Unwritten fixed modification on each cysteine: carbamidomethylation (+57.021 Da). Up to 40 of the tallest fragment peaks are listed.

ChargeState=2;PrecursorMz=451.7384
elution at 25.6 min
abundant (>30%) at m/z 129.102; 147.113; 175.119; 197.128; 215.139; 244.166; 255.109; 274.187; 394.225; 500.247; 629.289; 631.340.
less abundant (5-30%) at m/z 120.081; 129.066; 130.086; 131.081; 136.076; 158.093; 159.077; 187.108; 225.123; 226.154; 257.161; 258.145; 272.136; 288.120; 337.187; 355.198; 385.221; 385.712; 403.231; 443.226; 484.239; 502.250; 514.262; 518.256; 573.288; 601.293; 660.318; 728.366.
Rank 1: DRLDEVR (85%)
Share of listed intensity explained: 50%
Bonds covered: 6 of 6
Order taken from the database: none
Assigned peaks: y1-NH3 (158.09), y1 (175.12), b2-NH3 (255.11), y2-NH3 (257.16), b2 (272.14), y2 (274.19), b3 (385.22), y6-NH3^2 (385.71), y6^2 (394.23), y3 (403.23), precursor-NH3^2 (443.23), b4 (500.25), int RLDE (514.26), y4 (518.26), a5 (601.29), b5 (629.29), y5 (631.34)

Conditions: The digest was prepared with trypsin. The instrument used was Q Exactive.